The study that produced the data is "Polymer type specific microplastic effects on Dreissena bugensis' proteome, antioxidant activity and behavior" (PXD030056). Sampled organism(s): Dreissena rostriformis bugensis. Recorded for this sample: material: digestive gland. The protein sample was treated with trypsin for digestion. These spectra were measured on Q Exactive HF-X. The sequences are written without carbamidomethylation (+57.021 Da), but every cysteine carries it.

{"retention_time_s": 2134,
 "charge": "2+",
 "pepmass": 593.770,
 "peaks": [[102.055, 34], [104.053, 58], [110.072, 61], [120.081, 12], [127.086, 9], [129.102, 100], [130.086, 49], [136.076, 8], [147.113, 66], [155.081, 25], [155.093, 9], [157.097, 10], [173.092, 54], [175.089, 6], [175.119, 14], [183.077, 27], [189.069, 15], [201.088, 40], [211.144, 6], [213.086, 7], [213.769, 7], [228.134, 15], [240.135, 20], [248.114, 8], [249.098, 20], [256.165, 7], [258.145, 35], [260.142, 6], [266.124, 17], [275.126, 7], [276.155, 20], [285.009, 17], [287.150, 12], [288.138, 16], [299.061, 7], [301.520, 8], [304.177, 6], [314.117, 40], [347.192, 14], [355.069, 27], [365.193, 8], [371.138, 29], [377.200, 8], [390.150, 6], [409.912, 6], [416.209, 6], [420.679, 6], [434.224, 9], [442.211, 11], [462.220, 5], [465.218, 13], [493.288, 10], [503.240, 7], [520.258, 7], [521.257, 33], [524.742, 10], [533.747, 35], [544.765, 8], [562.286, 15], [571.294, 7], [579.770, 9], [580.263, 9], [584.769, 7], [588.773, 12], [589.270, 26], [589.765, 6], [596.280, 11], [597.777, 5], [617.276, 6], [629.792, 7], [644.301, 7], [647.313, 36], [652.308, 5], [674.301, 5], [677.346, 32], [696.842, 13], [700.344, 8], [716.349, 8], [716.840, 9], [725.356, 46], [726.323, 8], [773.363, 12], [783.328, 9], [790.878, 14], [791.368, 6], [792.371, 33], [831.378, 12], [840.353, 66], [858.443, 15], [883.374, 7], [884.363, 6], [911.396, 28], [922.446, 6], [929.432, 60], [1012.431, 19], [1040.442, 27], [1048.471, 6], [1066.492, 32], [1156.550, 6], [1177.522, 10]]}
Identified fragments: 102.06: imm. E | 120.08: imm. F | 129.10: y1-H2O | 130.09: y1-NH3 | 136.08: imm. Y | 147.11: y1 | 258.15: y2-H2O | 276.16: y2 | 287.15: b2-NH3 | 304.18: b2 | 347.19: y3 | 420.68: b6²⁺ | 462.22: y4 | 584.77: precursor-H2O²⁺ | 596.28: b4 | 840.35: b6 | 883.37: y7 | 911.40: b7 | 1012.43: a8 | 1040.44: b8
Putative peptide: FRYEEDAEK (confidence 99%)
Molecular formula: C52H75N13O19; Monoisotopic mass: 1185.5302 Da; Share of listed intensity explained: 29%; Cleavages seen: 6 of 8; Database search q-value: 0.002; Measured neutral mass: 1185.525 Da
Likely interfering peptide: EAMGVVQHHDGVSGTEK, charge 3, m/z 594.28; its peaks: 201.09: b2 | 377.20: y3 | 434.22: y4 | 521.26: y5 | 677.35: y7 | 792.37: y8 | 929.43: y9 | 1066.49: y10